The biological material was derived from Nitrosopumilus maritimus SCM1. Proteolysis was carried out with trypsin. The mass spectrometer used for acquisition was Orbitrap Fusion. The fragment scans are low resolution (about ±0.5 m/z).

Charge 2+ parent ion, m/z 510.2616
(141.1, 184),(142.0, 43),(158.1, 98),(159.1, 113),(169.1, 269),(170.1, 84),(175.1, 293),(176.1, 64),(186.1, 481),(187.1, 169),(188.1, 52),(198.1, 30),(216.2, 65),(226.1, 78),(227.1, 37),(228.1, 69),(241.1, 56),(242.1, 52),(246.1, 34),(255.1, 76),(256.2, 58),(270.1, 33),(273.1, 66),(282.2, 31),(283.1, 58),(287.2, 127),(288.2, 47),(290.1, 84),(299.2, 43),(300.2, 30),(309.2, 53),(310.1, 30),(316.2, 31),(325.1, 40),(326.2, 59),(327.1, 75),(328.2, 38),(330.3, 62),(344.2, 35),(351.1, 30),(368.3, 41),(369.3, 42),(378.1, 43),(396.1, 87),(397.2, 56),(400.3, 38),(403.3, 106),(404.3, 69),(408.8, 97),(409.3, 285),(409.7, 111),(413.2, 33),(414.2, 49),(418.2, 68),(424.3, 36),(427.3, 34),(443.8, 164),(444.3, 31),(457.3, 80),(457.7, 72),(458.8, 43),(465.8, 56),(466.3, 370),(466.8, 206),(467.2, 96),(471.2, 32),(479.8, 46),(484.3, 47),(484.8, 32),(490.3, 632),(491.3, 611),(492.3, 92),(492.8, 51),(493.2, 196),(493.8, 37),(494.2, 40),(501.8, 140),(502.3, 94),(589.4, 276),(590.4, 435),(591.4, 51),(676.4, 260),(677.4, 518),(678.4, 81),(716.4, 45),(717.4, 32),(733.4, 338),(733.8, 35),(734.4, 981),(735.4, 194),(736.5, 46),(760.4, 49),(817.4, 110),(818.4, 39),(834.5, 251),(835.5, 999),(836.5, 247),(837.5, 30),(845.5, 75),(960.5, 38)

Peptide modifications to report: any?
The answer is no.

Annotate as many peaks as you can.
* 158.1 = a2+ or y1-NH3+
* 169.1 = b2-NH3+
* 175.1 = y1+
* 186.1 = b2+
* 270.1 = b3-NH3+
* 273.1 = y2-NH3+
* 287.2 = b3+
* 290.1 = y2+
* 316.2 = a4+
* 326.2 = b4-H2O+
* 327.1 = b4-NH3+
* 344.2 = b4+
* 403.3 = y3+
* 408.8 = y8-H2O++
* 413.2 = b5-H2O+
* 414.2 = b5-NH3+
* 490.3 = y4+
* 589.4 = y5+
* 676.4 = y6+
* 716.4 = y7-NH3+
* 733.4 = y7+
* 817.4 = y8-NH3+ or a9+
* 834.5 = y8+
* 845.5 = b9+

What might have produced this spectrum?
* ANTGSVSLDR: 0.99

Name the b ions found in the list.
b2, b3, b4 and b9.

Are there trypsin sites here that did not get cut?
No missed cleavages.

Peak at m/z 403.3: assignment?
The signal at m/z 403.3 corresponds to y3+, namely the last 3 residues (LDR), charge 1+.